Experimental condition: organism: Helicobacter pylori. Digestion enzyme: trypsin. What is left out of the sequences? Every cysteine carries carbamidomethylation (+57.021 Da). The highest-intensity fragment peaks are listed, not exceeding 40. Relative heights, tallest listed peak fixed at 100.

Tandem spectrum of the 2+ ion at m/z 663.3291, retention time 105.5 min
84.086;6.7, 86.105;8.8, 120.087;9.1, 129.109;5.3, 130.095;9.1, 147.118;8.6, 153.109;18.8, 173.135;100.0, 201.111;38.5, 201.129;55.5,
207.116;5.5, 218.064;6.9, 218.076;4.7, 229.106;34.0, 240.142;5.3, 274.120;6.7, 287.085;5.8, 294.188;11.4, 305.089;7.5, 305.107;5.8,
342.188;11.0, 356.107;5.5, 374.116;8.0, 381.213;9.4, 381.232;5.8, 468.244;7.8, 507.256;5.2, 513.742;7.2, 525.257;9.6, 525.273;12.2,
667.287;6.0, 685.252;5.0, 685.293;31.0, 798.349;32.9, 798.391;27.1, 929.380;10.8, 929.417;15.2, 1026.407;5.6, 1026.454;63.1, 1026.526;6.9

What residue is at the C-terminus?
K (lysine).

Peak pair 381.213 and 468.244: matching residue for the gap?
Spacing 87.031 -> serine (S), residue mass 87.032.

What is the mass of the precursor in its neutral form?
That works out to 1324.644 Da: (m/z − 1.00728) × 2.

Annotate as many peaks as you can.
147.118 [y1+ +K] | 294.188 [y2+ +F] | 381.213 [y3+ +S] | 468.244 [y4+ +S] | 525.273 [y5+ +G] | 685.293 [y6+ +C] | 798.391 [y7+ +L] | 929.417 [y8+ +M] | 1026.454 [y9+ +P] | 513.742 [y9++] | 201.129 [b2+ +SL] | 507.256 [y5-H2O+] | 667.287 [y6-H2O+] | 173.135 [a2+] | 218.064 [int. CG] | 274.120 [int. LC] | 287.085 [int. CGS-H2O] | 305.089 [int. CGS] | 342.188 [int. PML]

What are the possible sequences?
SLVPMLCGSSFK - 99%

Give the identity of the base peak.
It is a2+ at m/z 173.135: the first 2 residues (SL), charge 1+, minus CO.

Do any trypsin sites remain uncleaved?
Count: 0.

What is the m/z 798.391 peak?
m/z 798.391, ion y7+, the last 7 residues (LCGSSFK), charge 1+.

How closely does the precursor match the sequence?
Expected m/z 663.3332; deviation -6.2 ppm.